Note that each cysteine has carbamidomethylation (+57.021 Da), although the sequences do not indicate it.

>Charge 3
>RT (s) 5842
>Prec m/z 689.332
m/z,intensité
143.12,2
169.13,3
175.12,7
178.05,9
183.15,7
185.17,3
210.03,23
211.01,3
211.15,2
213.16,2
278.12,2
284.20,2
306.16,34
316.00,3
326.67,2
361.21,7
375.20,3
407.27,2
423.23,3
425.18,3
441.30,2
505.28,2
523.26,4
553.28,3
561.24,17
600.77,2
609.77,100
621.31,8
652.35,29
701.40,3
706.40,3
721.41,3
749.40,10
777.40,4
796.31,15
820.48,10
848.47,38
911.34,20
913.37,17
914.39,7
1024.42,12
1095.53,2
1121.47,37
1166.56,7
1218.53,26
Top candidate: VKGGYFPVPPIDSCQDMR (99%)
Molecular formula: C91H140N24O27S2
Matched intensity: 76%
Cleavages seen: 10 of 17
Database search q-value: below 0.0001
Order not shown by the fragments: V1-Y5, S13-D16
Peak annotations:
- 175.12: y(1)
- 211.15: b(2)-17
- 278.12: int. GGY
- 306.16: y(2)
- 326.67: b(6)(2+)
- 375.20: b(7)(2+)
- 407.27: int. VPPI
- 423.23: int. PPID
- 425.18: int. GGYF
- 505.28: b(5)
- 561.24: y(9)(2+)
- 600.77: y(10)-18(2+)
- 609.77: y(10)(2+)
- 652.35: b(6)
- 721.41: a(7)
- 749.40: b(7)
- 796.31: y(6)
- 820.48: a(8)
- 848.47: b(8)
- 911.34: y(7)
- 1024.42: y(8)
- 1121.47: y(9)
- 1218.53: y(10)

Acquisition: Protease for the digest: trypsin. Spectra were acquired on Q Exactive.